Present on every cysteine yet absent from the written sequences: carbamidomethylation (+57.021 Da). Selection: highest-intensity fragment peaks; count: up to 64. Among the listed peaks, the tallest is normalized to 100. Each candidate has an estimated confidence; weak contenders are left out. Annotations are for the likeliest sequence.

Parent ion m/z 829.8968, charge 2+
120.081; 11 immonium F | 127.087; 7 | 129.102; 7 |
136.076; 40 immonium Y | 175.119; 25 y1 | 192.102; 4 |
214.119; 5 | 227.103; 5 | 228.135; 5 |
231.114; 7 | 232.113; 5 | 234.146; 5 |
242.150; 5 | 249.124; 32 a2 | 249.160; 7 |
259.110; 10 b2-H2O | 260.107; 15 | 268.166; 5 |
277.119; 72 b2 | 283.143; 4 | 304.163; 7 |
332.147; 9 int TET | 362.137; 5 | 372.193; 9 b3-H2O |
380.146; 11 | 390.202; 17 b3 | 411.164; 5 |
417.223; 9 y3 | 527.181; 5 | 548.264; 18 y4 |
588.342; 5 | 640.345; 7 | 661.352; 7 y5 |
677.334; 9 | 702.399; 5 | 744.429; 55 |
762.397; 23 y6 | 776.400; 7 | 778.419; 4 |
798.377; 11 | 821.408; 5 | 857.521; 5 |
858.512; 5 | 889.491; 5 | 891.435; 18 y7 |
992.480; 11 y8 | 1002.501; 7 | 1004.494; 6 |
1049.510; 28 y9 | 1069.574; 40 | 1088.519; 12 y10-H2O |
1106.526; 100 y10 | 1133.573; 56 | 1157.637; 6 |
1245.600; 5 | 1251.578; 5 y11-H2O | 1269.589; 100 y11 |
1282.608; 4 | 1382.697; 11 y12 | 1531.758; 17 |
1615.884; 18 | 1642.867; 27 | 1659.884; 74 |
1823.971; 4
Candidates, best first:
* EFIYGGTETLMNQR | 99%
Mods: none | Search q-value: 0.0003 | Observed mass: 1657.779 Da | Order taken from the database: E1-F2, N12-Q13

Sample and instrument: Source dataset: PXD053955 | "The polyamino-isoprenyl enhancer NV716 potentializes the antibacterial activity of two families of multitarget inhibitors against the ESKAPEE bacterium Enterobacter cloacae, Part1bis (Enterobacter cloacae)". The sample was taken from Enterobacter cloacae. The sample: strain: ATCC 23355; material: cell lysate; extract: streptavidin enrichment of click-labelled proteins. Proteins were proteolysed with trypsin. Recorded on Q Exactive Plus. Where isotope peaks gave a fragment's charge, it was converted to its singly charged m/z.